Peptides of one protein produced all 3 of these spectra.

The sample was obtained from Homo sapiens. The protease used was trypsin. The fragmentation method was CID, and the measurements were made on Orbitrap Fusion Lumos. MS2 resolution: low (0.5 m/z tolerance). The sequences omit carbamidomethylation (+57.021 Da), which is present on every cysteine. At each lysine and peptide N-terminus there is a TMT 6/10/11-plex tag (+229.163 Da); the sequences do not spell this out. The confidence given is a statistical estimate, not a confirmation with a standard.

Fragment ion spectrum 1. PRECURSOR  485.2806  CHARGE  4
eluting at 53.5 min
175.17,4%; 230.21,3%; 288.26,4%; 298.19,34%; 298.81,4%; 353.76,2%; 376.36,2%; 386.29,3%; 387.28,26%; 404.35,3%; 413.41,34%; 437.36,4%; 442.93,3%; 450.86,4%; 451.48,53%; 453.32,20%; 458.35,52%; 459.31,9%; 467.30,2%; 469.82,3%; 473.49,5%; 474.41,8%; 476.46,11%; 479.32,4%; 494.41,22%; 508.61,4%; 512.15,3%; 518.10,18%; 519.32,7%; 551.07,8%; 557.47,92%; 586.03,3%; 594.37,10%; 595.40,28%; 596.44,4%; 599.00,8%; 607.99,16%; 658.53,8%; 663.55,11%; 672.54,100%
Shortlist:
- GAWKPDTEHAVIR, probability 0.99
Explained peaks:
175.17,4% (y1); 230.21,3% (unknown); 288.26,4% (y2); 298.19,34% (y5^2); 298.81,4% (unknown); 353.76,2% (unknown); 376.36,2% (unknown); 386.29,3% (unknown); 387.28,26% (y3); 404.35,3% (unknown); 413.41,34% (y7^2); 437.36,4% (unknown); 442.93,3% (unknown); 450.86,4% (unknown); 451.48,53% (b4^2); 453.32,20% (unknown); 458.35,52% (y4); 459.31,9% (y4 isotope); 467.30,2% (unknown); 469.82,3% (unknown); 473.49,5% (unknown); 474.41,8% (unknown); 476.46,11% (unknown); 479.32,4% (unknown); 494.41,22% (b9^3); 508.61,4% (unknown); 512.15,3% (unknown); 518.10,18% (b10^3); 519.32,7% (unknown); 551.07,8% (unknown); 557.47,92% (b6^2); 586.03,3% (unknown); 594.37,10% (unknown); 595.40,28% (y5); 596.44,4% (y5 isotope); 599.00,8% (b7-H2O^2); 607.99,16% (b7^2); 658.53,8% (unknown); 663.55,11% (b8-H2O^2); 672.54,100% (b8^2)

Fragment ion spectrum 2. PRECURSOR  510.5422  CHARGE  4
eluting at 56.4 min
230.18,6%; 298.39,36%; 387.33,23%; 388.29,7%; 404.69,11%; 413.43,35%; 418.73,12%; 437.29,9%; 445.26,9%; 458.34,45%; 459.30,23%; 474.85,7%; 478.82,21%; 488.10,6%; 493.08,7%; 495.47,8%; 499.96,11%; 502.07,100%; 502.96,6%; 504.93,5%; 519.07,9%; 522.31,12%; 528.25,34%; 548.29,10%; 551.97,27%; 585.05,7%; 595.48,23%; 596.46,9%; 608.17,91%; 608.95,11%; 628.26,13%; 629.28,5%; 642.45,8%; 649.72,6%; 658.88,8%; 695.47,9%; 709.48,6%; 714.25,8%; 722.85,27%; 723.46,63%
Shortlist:
- TGAWKPDTEHAVIR, probability 0.99
Explained peaks:
230.18,6% (unknown); 298.39,36% (y5^2); 387.33,23% (y3); 388.29,7% (unknown); 404.69,11% (unknown); 413.43,35% (y7^2); 418.73,12% (unknown); 437.29,9% (unknown); 445.26,9% (unknown); 458.34,45% (y4); 459.30,23% (unknown); 474.85,7% (unknown); 478.82,21% (unknown); 488.10,6% (unknown); 493.08,7% (unknown); 495.47,8% (unknown); 499.96,11% (unknown); 502.07,100% (b5^2); 502.96,6% (unknown); 504.93,5% (unknown); 519.07,9% (unknown); 522.31,12% (unknown); 528.25,34% (b10^3); 548.29,10% (unknown); 551.97,27% (unknown); 585.05,7% (unknown); 595.48,23% (y5); 596.46,9% (y5 isotope); 608.17,91% (b7^2); 608.95,11% (unknown); 628.26,13% (unknown); 629.28,5% (unknown); 642.45,8% (unknown); 649.72,6% (unknown); 658.88,8% (unknown); 695.47,9% (unknown); 709.48,6% (unknown); 714.25,8% (unknown); 722.85,27% (b9^2); 723.46,63% (unknown)

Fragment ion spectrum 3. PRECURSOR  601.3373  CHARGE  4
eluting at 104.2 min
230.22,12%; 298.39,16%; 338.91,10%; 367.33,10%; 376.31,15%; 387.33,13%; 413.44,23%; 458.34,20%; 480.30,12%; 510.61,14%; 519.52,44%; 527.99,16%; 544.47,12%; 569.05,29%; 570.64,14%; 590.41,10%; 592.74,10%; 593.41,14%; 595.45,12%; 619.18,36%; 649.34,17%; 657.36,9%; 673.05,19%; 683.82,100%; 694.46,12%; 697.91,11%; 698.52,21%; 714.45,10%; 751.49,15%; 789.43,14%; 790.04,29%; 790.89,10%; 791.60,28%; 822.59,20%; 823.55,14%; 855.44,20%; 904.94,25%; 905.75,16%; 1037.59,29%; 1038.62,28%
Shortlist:
- SYLTGAWKPDTEHAVIR, probability 0.99
Explained peaks:
230.22,12% (unknown); 298.39,16% (y5^2); 338.91,10% (unknown); 367.33,10% (unknown); 376.31,15% (unknown); 387.33,13% (y3); 413.44,23% (y7^2); 458.34,20% (y4); 480.30,12% (b2); 510.61,14% (unknown); 519.52,44% (y9^2); 527.99,16% (y11^3); 544.47,12% (unknown); 569.05,29% (unknown); 570.64,14% (y13^3); 590.41,10% (unknown); 592.74,10% (unknown); 593.41,14% (b3); 595.45,12% (y5); 619.18,36% (unknown); 649.34,17% (b13^3); 657.36,9% (unknown); 673.05,19% (b14^3); 683.82,100% (b8^2); 694.46,12% (b4); 697.91,11% (y10^2); 698.52,21% (unknown); 714.45,10% (unknown); 751.49,15% (b5); 789.43,14% (b10^2); 790.04,29% (unknown); 790.89,10% (unknown); 791.60,28% (unknown); 822.59,20% (b6); 823.55,14% (b6 isotope); 855.44,20% (unknown); 904.94,25% (unknown); 905.75,16% (unknown); 1037.59,29% (y9); 1038.62,28% (unknown)

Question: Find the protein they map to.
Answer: Adenosine deaminase (ADA, P00813).

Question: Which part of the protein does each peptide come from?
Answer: SYLTGAWKPDTEHAVIR (266-282), TGAWKPDTEHAVIR (269-282), GAWKPDTEHAVIR (270-282).

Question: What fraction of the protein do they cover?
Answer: Coverage: 17 of 363 residues, 5%.